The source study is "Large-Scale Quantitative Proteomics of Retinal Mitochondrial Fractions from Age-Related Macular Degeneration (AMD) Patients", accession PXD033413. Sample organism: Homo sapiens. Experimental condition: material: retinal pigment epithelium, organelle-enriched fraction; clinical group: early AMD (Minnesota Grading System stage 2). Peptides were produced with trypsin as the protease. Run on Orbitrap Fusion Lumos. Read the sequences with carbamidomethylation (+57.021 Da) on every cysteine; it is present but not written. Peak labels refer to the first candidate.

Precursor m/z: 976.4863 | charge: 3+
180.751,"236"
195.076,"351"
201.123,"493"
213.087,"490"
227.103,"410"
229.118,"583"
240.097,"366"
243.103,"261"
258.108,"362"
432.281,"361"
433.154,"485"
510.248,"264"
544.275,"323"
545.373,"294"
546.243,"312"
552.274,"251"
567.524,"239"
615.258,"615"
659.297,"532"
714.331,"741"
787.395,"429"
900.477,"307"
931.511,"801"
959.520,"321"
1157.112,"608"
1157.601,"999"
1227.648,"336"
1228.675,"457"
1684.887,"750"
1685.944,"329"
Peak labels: 1684.887 y15 | 615.258 b5 | 1157.112 y21^2+ | 229.118 b2 | 659.297 y6 | 201.123 a2 | 787.395 y7 | 1227.648 y11 | 544.275 y5-H2O | 900.477 y8
Candidate peptides:
1. VEEQEPELTSTPNFVVEVIKN(-nh3)DDGKK (35%)